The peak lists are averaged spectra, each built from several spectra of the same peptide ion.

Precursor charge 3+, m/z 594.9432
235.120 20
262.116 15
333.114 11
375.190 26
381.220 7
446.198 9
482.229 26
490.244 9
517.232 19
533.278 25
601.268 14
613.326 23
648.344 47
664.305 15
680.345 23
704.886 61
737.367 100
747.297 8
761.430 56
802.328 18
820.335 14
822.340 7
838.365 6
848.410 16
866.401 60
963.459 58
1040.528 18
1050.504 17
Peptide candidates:
1) AMSNIESSPEGFNMLR: 90%
Formula: C74H119N21O26S2; Monoisotopic mass: 1781.8077 Da; Intensity explained: 56%; Bonds covered: 7 of 15
What each peak is:
y4: 533.278
y5: 680.345
y6: 737.367
y7: 866.401
y8: 963.459
y8^2+: 482.229
y9: 1050.504
b5: 517.232
b8: 820.335
y7-H2O: 848.410
b8-H2O: 802.328
a3: 262.116
int. MSN: 333.114
int. MSNI: 446.198

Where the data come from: Species sampled: Zea mays. Precursors were fragmented using CID.